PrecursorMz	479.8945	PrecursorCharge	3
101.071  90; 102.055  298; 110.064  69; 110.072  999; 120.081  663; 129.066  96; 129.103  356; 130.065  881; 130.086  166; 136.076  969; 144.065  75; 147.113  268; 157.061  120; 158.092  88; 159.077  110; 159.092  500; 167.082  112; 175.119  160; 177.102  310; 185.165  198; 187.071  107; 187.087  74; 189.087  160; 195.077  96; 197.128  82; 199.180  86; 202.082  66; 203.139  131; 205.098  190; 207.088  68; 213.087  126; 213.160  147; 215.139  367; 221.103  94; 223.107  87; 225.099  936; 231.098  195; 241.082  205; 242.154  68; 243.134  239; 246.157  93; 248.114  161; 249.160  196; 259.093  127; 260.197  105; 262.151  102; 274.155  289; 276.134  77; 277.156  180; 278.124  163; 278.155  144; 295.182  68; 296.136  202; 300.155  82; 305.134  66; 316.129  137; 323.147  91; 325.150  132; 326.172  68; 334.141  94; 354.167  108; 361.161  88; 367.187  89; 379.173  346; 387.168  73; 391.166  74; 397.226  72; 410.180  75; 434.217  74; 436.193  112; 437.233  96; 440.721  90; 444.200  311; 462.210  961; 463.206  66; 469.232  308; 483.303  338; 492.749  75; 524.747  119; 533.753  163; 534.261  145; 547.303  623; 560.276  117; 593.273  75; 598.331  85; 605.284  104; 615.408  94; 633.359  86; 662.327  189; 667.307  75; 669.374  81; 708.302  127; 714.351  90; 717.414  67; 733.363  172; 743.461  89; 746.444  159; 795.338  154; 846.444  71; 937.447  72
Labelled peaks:
- 102.055: a1
- 120.081: immonium F
- 129.103: y1-H2O
- 130.086: y1-NH3
- 147.113: y1
- 231.098: a2
- 241.082: b2-H2O
- 242.154: y4-CH4SO^2+
- 259.093: b2
- 274.155: y4^2+
- 276.134: int. GFA
- 300.155: int. LEG
- 316.129: int. EGF-H2O
- 334.141: int. EGF
- 354.167: b3-H2O
- 367.187: y6^2+
- 437.233: y8-CH4SO^2+
- 440.721: y7^2+
- 469.232: y8^2+
- 483.303: y4-CH4SO
- 524.747: y9-H2O^2+
- 533.753: y9^2+
- 547.303: y4
- 598.331: y5-CH4SO
- 662.327: y5
- 733.363: y6
- 937.447: y8
Possible sequences: {"EELEGFADPM[Oxidation]RK": 0.99}
Elemental formula: C61H96N16O22S
Error: +0.8 ppm
Explained intensity: 29%
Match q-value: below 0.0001
Measured neutral mass: 1436.662 Da
Order taken from the database: P9-R11

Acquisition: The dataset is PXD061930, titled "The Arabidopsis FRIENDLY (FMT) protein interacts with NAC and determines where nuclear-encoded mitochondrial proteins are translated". The material is from Arabidopsis thaliana. Conditions of this sample: material: seedlings; time: 8 days growth, 6 h biotin labelling; medium: liquid medium; extract: streptavidin-purified biotinylated proteins, on-bead trypsin digest. Proteins were proteolysed with trypsin. Data were collected on Q Exactive Plus.